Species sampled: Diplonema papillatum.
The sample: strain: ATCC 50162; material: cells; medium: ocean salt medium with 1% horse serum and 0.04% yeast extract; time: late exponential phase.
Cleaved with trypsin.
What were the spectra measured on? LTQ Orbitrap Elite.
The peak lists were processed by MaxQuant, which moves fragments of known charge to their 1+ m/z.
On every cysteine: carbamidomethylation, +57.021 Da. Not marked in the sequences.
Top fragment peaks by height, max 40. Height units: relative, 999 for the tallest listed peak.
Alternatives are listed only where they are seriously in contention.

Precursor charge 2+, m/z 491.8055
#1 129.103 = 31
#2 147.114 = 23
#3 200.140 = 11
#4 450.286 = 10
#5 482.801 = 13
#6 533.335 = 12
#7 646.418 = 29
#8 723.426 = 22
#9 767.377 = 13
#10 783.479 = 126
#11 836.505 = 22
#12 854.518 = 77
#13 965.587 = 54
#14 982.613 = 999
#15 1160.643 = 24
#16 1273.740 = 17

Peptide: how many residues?
Length: 9 residues.

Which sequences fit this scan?
KAHLSVSIK (0.99)

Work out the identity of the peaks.
  129.103 y1-18
  147.114 y1
  200.140 b2
  450.286 b4
  482.801 precursor-18^2
  533.335 y5
  646.418 y6
  723.426 b7
  783.479 y7
  836.505 b8
  854.518 y8
  982.613 precursor

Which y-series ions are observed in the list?
y1, y5, y6, y7 and y8.

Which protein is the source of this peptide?
Ribosomal protein S23a (rps23a, E2CWI8), residues 12 to 20.

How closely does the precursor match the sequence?
m/z (calc) = 491.8058; error = -0.7 ppm.